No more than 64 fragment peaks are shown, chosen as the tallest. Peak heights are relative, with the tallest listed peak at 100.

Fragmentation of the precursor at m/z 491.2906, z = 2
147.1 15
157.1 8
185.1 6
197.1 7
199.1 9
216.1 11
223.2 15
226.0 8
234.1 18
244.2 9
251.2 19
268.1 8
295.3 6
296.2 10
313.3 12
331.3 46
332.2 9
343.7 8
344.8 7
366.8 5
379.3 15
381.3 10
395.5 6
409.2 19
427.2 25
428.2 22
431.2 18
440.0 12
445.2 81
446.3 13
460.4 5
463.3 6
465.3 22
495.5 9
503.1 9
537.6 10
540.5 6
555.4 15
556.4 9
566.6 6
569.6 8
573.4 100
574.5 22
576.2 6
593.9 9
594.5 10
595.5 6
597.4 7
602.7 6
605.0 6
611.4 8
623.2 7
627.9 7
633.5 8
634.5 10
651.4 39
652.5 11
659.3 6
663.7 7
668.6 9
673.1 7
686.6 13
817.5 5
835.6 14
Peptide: [Gln->pyro-Glu]-QLALKNPSK [99%]
Modified residues: cyclisation to pyroglutamate on the N-terminus | Explained intensity: 57% | Source protein: Serpin domain-containing protein (JEQ12_008023, A0A835ZX46) | Taxon: Ovis aries | Observed mass: 980.567 Da | Residues the ladder does not order: Q1-L2
Labelled peaks:
147.1,y1
197.1,a2
223.2,y4^2
234.1,y2
268.1,a3
296.2,b3
313.3,y3-H2O
331.3,y3
379.3,y7^2
409.2,b4
445.2,y4
446.3,y4 iso1
537.6,b5
555.4,y5-H2O
573.4,y5
574.5,y5 iso1
633.5,b6-H2O
634.5,b6-NH3
651.4,b6
652.5,b6 iso1
686.6,y6
817.5,b8-H2O
835.6,b8

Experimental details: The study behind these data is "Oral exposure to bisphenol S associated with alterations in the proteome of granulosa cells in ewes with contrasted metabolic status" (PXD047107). Taxon: Ovis aries. Sample details: strain: Ile-de-France; material: granulosa cells from preovulatory follicles; fraction: gel band 2. Digestion was done with trypsin. Tandem mass spectra were obtained on LTQ Orbitrap Velos. Fragment tolerance: 0.5 m/z.